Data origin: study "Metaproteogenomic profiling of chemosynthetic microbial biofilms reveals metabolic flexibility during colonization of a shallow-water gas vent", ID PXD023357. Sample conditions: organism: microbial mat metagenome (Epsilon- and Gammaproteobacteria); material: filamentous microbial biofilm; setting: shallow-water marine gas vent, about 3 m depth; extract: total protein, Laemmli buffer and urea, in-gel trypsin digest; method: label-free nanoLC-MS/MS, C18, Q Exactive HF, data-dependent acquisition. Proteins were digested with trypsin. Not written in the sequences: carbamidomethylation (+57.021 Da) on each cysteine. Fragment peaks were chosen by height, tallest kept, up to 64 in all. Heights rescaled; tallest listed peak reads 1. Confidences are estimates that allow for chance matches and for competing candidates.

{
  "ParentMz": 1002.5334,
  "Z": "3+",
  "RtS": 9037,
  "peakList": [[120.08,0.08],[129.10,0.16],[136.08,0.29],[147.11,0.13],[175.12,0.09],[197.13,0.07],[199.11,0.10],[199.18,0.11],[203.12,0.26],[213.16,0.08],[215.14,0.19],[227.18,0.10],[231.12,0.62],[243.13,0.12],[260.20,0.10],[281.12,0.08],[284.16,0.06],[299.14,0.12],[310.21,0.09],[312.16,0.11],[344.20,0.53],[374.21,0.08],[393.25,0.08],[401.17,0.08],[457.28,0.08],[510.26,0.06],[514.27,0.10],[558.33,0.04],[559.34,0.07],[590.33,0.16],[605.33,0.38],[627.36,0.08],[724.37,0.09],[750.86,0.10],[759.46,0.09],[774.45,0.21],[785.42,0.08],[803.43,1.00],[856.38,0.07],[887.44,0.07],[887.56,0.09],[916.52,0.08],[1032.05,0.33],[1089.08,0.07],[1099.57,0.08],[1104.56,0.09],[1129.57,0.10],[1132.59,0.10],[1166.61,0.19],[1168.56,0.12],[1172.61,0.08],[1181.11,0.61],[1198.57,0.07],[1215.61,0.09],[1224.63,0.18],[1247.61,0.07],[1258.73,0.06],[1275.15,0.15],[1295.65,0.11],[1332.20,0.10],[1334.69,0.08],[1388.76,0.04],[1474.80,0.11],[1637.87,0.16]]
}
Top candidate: no peptide assigned